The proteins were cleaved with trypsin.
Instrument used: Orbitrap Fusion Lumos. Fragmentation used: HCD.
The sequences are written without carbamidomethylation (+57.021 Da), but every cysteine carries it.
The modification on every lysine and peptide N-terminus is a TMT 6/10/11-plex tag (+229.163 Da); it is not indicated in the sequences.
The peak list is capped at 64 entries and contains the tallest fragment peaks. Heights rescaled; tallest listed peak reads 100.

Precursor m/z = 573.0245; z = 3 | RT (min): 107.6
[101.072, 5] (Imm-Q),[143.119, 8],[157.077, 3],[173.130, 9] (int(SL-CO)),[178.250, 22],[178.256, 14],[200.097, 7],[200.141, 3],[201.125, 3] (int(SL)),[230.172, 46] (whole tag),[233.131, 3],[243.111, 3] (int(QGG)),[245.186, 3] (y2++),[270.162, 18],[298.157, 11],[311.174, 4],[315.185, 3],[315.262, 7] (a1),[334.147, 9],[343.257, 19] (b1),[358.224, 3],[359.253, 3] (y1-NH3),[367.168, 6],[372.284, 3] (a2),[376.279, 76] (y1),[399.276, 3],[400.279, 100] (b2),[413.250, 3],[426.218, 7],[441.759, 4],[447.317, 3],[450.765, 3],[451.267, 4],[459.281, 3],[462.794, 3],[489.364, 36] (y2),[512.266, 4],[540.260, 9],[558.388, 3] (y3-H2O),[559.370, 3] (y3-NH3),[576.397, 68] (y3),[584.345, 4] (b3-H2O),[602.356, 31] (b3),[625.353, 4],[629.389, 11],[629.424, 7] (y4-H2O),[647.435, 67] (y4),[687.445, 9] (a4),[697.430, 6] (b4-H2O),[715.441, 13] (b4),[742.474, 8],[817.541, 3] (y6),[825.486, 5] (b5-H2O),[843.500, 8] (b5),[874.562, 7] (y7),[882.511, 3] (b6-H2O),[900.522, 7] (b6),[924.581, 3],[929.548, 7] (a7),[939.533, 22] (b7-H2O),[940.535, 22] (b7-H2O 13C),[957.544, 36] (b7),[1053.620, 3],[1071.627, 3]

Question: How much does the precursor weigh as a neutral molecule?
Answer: First m/z − 1.00728, then × 3: 1716.052 Da.

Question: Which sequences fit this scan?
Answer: LGW[Oxidation]LQGGIASLK
Match confidence: fairly confident, 90%

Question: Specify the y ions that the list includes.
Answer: y1, y2, y3, y4, y6 and y7.

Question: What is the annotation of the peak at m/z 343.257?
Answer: m/z 343.257 is b1: the first residue (L), charge 1+.

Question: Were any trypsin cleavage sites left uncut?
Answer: Zero.